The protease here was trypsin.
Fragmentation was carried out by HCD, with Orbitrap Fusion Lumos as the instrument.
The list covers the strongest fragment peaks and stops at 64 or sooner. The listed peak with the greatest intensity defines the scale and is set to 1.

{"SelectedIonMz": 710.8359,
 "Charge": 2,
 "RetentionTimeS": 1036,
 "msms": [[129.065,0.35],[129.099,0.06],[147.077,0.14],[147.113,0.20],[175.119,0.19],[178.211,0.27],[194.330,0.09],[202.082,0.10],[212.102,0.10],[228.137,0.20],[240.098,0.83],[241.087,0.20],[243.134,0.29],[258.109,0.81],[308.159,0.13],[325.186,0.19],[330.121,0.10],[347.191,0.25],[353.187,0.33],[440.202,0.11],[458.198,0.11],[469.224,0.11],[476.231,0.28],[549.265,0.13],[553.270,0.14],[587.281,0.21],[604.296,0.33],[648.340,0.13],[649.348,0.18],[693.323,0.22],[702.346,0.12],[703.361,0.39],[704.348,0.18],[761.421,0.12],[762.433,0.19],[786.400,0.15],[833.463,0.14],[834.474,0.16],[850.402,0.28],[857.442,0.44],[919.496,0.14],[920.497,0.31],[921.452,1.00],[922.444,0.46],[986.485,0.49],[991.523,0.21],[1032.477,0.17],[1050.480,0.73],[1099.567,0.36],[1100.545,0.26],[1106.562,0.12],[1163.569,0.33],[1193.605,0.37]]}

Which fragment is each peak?
y1 +K 147.113 | y3 +AE 347.191 | y4 +E 476.231 | y5 +Q 604.296 | y6 +V 703.361 | y7 +M[Oxidation] 850.402 | y8 +A 921.452 | y9 +E 1050.480 | y10 +I 1163.569 | b2 +EQ 258.109 | y7-CH4SO 786.400 | y8-CH4SO 857.442 | y9-CH4SO 986.485 | y9-H2O 1032.477 | y10-CH4SO 1099.567 | b2-H2O 240.098 | b3-H2O 353.187 | b5-H2O 553.270 | int IE 243.134

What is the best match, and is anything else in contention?
EQIEAM[Oxidation]VQEAEK
Estimated confidence: secure, 99%

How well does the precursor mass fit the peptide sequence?
m/z (calc) = 710.8349; error = +1.5 ppm.

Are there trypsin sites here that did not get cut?
The peptide contains none.

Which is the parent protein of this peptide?
Uncharacterized protein (I4F81_002479, A0ACC3BQT9, Pyropia yezoensis), residues 524 to 535; number of other genes with the same peptide: 2.

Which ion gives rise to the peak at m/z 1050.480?
The ion observed at m/z 1050.480 is y9. It represents the last 9 residues (EAMVQEAEK), charge 1+.